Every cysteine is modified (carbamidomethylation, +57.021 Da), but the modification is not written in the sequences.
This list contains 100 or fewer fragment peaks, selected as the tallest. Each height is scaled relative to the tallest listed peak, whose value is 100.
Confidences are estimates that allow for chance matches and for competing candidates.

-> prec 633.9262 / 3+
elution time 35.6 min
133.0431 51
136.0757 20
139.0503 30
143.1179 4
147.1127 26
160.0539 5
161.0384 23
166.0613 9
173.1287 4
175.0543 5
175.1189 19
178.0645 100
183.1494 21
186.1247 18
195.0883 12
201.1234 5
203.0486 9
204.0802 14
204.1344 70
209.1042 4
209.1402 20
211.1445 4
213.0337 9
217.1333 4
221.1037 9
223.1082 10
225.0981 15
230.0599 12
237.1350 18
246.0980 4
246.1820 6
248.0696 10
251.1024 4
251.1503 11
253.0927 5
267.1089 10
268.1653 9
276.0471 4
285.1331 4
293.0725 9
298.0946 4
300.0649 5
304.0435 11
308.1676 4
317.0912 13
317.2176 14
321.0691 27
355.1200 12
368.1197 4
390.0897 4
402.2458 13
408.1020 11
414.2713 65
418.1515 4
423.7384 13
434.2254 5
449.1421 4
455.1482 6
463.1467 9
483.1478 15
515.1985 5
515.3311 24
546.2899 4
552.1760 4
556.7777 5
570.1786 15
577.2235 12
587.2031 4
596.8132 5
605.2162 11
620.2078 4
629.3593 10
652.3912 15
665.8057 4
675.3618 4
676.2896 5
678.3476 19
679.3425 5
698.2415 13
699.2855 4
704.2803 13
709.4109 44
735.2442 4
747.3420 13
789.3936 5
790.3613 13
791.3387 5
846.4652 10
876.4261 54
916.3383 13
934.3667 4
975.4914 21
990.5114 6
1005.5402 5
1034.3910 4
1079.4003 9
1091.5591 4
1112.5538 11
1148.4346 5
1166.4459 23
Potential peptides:
1) CCSYGCHVSCTNPLGK 0.99
Mods: only the fixed ones
Theoretical neutral mass: 1898.7532 Da
Cleavages seen: 11 of 15
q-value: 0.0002
From protein: Kielin/chordin-like protein (DPMN_076864, A0A9D4BNS7)
Organism: Dreissena polymorpha
Explained peaks:
mz,ion
204.1344,y2
414.2713,y4
876.4261,y8
133.0431,a1
321.0691,b2
147.1127,y1
975.4914,y9
136.0757,Y immonium
186.1247,y2-H2O
317.2176,y3
790.3613,y14++
355.1200,GCH internal
1112.5538,y10
408.1020,b3
629.3593,y6
293.0725,a2
463.1467,b7++
268.1653,PLG internal
789.3936,y7
556.7777,y10++
390.0897,b3-H2O
735.2442,b12-NH3++

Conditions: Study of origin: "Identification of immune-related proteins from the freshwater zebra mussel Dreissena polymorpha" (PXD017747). Sample: Dreissena polymorpha. Digest: trypsin. Which instrument? Q Exactive HF.